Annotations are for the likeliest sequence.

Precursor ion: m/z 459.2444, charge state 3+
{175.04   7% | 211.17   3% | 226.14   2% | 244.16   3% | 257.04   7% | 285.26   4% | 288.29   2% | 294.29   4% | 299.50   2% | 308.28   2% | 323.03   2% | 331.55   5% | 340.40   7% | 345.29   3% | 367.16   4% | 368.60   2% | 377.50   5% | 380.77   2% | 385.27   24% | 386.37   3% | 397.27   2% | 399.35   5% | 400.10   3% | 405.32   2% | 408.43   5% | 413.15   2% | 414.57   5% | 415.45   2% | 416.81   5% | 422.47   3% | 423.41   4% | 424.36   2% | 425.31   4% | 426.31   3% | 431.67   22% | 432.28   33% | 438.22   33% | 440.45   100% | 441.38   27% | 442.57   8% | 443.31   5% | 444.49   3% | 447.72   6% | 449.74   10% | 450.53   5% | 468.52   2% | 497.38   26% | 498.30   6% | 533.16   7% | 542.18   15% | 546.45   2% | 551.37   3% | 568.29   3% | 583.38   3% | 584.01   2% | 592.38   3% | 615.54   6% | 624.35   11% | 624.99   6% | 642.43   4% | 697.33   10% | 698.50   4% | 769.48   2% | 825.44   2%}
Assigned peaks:
mz,ion
294.29,y2
551.37,y4
440.45,y7++
624.35,y10++
285.26,b2
497.38,b4
568.29,b5
697.33,b6
825.44,b7
542.18,b9++
431.67,y7-H2O++ or y7-NH3++
498.30,b4 13C
698.50,b6 13C
Potential peptides:
1) [Carbamidomethyl]-ARPDAEKKEM[Oxidation]K (highly likely, 85%)
Calculated monoisotopic mass: 1374.6925 Da
Intensity explained: 41%
Cleavages seen: 7 of 10
Source protein: Actin-related protein 2/3 complex subunit 2 (Arpc2, Q9CVB6)
Residues: 280-290
Precursor neutral mass: 1374.711 Da

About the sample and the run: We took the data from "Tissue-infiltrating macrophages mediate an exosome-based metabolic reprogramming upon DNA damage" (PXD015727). The sample was sourced from Mus musculus. Sample conditions: run type: fraction series; material: bone marrow-derived macrophage conditioned medium; medium: serum-free medium; time: 24 hours culture; extract: SDS-PAGE gel slices, in-gel trypsin digest. The protease used was trypsin. Instrument: LTQ Orbitrap. Expect fragment mass errors of up to 0.5 m/z.